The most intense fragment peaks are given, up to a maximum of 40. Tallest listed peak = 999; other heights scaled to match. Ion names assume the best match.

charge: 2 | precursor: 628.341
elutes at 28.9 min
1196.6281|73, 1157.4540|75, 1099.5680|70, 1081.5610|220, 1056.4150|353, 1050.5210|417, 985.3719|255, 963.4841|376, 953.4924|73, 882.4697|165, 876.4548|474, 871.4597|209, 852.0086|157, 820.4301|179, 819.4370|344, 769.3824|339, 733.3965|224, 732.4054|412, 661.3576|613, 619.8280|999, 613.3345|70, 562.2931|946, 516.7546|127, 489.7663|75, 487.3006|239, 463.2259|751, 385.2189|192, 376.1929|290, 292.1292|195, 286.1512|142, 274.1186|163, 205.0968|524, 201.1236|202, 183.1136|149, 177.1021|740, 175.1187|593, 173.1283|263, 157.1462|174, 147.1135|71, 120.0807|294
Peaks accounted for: y1 (175.1187) | y4 (487.3006) | y8 (871.4597) | y10 (1099.5680) | b3 (385.2189) | b7 (769.3824) | b8 (882.4697) | b9 (953.4924) | b10 (1081.5610) | y2-17 (286.1512) | b7-18^2+ (376.1929) | precursor-17^2+ (619.8280)
Candidate: RVESPAELAQR, high, 99%
Modifications: none
Elemental formula: C52H90N18O18
Theoretical neutral mass: 1254.6680 Da
Share of listed intensity explained: 29%
Bonds covered: 6 of 10
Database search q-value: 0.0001
Observed mass: 1254.667 Da

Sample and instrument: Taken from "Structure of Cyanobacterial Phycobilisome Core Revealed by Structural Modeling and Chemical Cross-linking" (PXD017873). The sample was sourced from Synechocystis sp. PCC 6803 substr. GT-S. Sample conditions: treatment: BS3 chemical cross-linking. Protease for the digest: trypsin. MS used: Q Exactive HF.